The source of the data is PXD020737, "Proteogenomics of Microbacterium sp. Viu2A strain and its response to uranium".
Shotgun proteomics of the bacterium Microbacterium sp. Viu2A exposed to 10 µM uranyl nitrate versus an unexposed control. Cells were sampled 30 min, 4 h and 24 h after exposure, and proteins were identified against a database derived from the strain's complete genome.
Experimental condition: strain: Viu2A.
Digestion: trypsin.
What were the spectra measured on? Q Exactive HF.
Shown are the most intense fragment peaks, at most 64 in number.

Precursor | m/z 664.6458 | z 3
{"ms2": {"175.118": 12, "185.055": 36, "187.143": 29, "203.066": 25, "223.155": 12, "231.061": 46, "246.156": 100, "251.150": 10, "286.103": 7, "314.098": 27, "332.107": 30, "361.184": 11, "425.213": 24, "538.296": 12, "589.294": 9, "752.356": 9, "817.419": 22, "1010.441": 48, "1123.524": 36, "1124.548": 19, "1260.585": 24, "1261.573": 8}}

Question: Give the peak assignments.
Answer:
ion	m/z
y1	175.118
a2	203.066
int(IH-CO)	223.155
b2	231.061
y2	246.156
int(IH)	251.150
b3-H2O	314.098
b3	332.107
y3	361.184
int(SSIH)	425.213
y5	589.294
y6	752.356
y8	1010.441
y9	1123.524
y10	1260.585

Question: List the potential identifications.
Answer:
  DDTLSSIHIEEYEVDAR: very high

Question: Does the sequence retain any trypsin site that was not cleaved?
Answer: Zero missed sites.